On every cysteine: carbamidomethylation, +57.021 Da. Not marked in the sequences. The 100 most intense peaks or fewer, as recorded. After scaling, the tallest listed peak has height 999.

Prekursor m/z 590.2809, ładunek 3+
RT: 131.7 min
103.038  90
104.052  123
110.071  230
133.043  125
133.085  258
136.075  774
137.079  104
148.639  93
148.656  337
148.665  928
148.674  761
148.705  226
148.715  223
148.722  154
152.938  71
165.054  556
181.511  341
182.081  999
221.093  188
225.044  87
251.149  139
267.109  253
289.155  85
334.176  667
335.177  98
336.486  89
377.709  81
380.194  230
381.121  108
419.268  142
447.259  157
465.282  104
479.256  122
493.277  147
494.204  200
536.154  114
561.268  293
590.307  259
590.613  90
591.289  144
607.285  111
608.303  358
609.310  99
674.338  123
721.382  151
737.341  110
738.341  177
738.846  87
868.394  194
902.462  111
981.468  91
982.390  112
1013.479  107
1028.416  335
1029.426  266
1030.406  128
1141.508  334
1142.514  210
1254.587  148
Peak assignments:
  104.052 imm(M)
  110.071 imm(H)
  133.043 imm(C(cam))
  136.075 imm(Y)
  137.079 imm(Y) M+1
  182.081 y1
  221.093 b2
  334.176 b3
  335.177 b3 M+1
  380.194 int IHE
  419.268 a4
  447.259 b4
  493.277 int LIHE
  561.268 y4
  607.285 b5
  674.338 y5
  738.341 b6
  902.462 y7
  982.390 b8
  1013.479 y8-H2O
Peptide: YGIICMEDLIHEIY (very high, 99%)
PTMs: only the fixed ones; Elemental formula: C80H121N17O24S2; Theoretical neutral mass: 1767.8212 Da; Precursor mass error: -0.2 ppm; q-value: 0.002; Taxon: Homo sapiens; Precursor neutral mass: 1767.821 Da; Peptide ends: one end was not made by the enzyme; Residues whose order the peaks leave open: Y1-G2, H11-I13

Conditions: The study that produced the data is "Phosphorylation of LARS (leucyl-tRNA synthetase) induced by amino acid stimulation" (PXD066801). The biological material was derived from Homo sapiens. Sample details: strain: HEK293T; material: cells; genotype: overexpression of FLAG-tagged LARS; extract: anti-FLAG affinity purification, in-gel digest of LARS band. Protein cleavage by trypsin. The data come from Orbitrap Eclipse.